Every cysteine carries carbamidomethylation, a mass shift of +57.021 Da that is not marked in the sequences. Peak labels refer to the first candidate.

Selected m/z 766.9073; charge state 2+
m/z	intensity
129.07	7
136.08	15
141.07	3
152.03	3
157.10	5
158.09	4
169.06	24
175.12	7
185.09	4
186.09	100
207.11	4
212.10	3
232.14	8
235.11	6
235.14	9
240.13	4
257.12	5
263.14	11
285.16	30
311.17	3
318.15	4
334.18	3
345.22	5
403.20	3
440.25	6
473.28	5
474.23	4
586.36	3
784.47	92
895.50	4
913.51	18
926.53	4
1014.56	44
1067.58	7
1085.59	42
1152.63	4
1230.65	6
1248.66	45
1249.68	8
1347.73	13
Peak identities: imm Y at 136.08, a2 at 158.09, b2-NH3 at 169.06, y1 at 175.12, b2 at 186.09, internal YA-CO at 207.11, y2 at 232.14, internal YA at 235.11, internal VY-CO at 235.14, internal VY at 263.14, b3 at 285.16, internal VYA at 334.18, y3 at 345.22, internal PTLQ at 440.25, y4 at 473.28, y5 at 586.36, y7 at 784.47, y8-H2O at 895.50, y8 at 913.51, y9 at 1014.56, y10-H2O at 1067.58, y10 at 1085.59, y11-H2O at 1230.65, y11 at 1248.66, y12 at 1347.73
Rank 1: GQVYATEPTLQIGR (confidence 99%)
Modifications: none; Monoisotopic mass: 1531.7995 Da; Bond coverage: 11 of 13; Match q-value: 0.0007; Precursor neutral mass: 1531.800 Da

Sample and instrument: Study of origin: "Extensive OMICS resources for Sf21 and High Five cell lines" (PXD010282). Species listed for the study: Spodoptera frugiperda and Trichoplusia ni. Conditions of this sample: strain: Sf21; material: cells; extract: tryptic peptides, high pH reversed-phase prefractionated; method: MaxQuant Andromeda peak list, HCD FTMS. The sample was digested using trypsin. Charge deconvolution was applied to those fragments whose charge was readable.